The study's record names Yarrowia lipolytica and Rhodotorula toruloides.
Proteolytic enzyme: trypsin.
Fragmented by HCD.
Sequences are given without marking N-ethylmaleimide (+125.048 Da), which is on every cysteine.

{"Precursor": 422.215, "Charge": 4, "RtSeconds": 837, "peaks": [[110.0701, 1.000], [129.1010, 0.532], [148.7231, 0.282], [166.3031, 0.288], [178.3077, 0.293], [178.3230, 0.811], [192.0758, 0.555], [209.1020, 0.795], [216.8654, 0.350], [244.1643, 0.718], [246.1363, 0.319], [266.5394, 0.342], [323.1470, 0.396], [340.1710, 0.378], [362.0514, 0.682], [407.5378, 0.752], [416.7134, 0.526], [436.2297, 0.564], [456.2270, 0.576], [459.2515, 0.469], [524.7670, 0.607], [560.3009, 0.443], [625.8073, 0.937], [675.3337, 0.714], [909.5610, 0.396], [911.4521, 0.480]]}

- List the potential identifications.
  AHGGITTHHVDTTNPK
Est. probability: 0.99
Next best: n/a

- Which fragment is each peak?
  244.1643 is y2, 459.2515 is y4, 560.3009 is y5, 675.3337 is y6, 911.4521 is y8, 456.2270 is y8++, 524.7670 is y9++, 625.8073 is y11++, 209.1020 is b2, 323.1470 is b4, 436.2297 is b5, 129.1010 is y1-H2O, 110.0701 is imm. H

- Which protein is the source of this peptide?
  Cystathionine beta-lyase (FGENESH: predicted gene_1.343, A0A0K3C736, Rhodotorula toruloides), residues 140 to 155 (shared; other genes: 2).

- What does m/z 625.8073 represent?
  m/z 625.8073 = y11++; the last 11 residues (TTHHVDTTNPK), charge 2+.

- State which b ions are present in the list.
  b2, b4 and b5.

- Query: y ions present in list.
  y2, y4, y5, y6, y8, y9 and y11.